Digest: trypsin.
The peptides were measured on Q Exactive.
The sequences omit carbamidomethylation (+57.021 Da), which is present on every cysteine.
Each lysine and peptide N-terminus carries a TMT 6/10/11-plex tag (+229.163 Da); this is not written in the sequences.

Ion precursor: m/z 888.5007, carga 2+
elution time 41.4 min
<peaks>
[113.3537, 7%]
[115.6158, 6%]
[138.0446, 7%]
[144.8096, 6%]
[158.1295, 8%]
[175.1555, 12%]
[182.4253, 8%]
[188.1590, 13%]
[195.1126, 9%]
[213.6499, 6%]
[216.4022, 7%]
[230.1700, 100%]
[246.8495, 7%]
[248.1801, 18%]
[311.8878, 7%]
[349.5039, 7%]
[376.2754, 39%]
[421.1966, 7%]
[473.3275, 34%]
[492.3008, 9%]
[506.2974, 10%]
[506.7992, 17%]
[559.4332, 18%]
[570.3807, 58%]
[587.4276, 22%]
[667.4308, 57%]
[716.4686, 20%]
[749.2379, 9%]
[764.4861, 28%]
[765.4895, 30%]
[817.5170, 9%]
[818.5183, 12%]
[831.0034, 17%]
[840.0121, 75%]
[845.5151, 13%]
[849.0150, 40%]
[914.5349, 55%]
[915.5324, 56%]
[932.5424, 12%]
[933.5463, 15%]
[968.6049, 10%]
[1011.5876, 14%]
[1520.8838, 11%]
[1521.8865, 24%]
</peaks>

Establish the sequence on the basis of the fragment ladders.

Since the precursor at m/z 888.5007 has charge 2+, its neutral mass is 1774.987 Da.

y ions, from the C-terminus, starting at water plus a proton (19.018):
y1 376.2754: +357.2576 = K(+229.16)
y2 473.3275: +97.0521 = P
y3 570.3807: +97.0532 = P
y4 667.4308: +97.0501 = P
y5 764.4861: +97.0553 = P
Taking the last y ion from MH+ leaves 1011.51 = a gap that this step does not resolve

With a proton (1.007) as the starting point, the b ladder from the N-terminus reads:
b1 587.4276: +586.4203 = K(+229.16) with the terminal +229.16
b2 716.4686: +129.0410 = E
b3 845.5151: +129.0465 = E

Joining the ladders at b 845.5151 and y 764.4861: 167.00 = S(+79.97)

The spectrum is assigned to KEES[Phospho]PPPPK, calculated mass 1774.984 Da.

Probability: 99%
Peak assignments: 230.17 [whole tag]; 376.28 [y1]; 473.33 [y2]; 506.30 [b5-H3PO4²⁺]; 559.43 [a1]; 570.38 [y3]; 587.43 [b1]; 667.43 [y4]; 716.47 [b2]; 764.49 [y5]; 817.52 [a3]; 845.52 [b3]; 914.53 [b4-H3PO4]; 915.53 [b4-H3PO4 isotope]; 1011.59 [b5-H3PO4]